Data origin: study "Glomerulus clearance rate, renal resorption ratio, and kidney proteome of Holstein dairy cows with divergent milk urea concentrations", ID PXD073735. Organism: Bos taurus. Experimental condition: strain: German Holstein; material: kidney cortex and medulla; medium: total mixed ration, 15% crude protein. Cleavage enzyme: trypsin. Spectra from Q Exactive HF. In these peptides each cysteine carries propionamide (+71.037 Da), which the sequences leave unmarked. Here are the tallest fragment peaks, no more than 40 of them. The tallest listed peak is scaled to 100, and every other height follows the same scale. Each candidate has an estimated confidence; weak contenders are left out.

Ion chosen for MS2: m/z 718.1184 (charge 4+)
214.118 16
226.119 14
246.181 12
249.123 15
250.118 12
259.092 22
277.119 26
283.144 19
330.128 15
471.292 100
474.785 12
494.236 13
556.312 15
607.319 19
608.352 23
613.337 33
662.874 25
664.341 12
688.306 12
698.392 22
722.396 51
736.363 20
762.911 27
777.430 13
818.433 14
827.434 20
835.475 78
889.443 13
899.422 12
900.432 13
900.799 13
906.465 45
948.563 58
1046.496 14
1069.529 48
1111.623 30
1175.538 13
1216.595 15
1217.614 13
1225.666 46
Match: GLENLHLEYFEEAVNYLLNHPQVK
Posterior probability: 99%
Modifications: none
Chemical formula: C132H197N33O39
Monoisotopic mass: 2868.4446 Da
Precursor error: -0.1 ppm
Bond coverage: 16 of 23
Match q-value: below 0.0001
Observed mass: 2868.444 Da
Order not shown by the fragments: G1-H6, P21-Q22, V23-K24
Fragment annotation:
214.118 16 internal VN
226.119 14 internal PQ
246.181 12 y2
249.123 15 internal FE-CO
250.118 12 ?
259.092 22 internal EE
277.119 26 internal FE
283.144 19 ?
330.128 15 internal EEA
471.292 100 y4
474.785 12 y8 2+
494.236 13 internal ENLH
556.312 15 y9 2+
607.319 19 ?
608.352 23 y5
613.337 33 y10 2+
662.874 25 y11 2+
664.341 12 b6
688.306 12 ?
698.392 22 y12 2+
722.396 51 y6
736.363 20 ?
762.911 27 y13 2+
777.430 13 b7
818.433 14 y14-H2O 2+
827.434 20 y14 2+
835.475 78 y7
889.443 13 b8-NH3
899.422 12 ?
900.432 13 ?
900.799 13 ?
906.465 45 b8
948.563 58 y8
1046.496 14 ?
1069.529 48 b9
1111.623 30 y9
1175.538 13 ?
1216.595 15 b10
1217.614 13 ?
1225.666 46 y10